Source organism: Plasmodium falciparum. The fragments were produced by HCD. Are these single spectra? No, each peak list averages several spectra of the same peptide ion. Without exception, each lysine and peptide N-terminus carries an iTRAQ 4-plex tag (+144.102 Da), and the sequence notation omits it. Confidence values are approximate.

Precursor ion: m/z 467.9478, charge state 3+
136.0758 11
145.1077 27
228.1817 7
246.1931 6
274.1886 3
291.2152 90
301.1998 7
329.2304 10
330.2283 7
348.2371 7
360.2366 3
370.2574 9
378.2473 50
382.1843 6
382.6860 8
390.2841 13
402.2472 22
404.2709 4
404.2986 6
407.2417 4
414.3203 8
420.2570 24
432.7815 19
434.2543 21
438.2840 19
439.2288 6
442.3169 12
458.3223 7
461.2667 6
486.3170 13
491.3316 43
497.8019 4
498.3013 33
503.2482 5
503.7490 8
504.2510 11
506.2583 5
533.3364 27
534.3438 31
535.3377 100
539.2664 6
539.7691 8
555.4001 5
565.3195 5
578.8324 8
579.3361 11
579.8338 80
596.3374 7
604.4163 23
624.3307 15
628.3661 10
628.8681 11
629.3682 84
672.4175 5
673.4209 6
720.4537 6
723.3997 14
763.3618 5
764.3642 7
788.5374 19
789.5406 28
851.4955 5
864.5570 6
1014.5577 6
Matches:
1. VYMGKPFK [99%]
Matched intensity: 40%
Residues whose order the peaks leave open: none
Peaks accounted for: y3 (535.3377), y1 (291.2152), y7++ (579.8338), y6++ (498.3013), whole tag (145.1077), b5++ (434.2543), y2 (438.2840), y5++ (432.7815), internal YMGK (624.3307), imm(Y) (136.0758), internal MGK (461.2667), y5 (864.5570), y4++ (404.2709), b2 (407.2417), y1-NH3 (274.1886)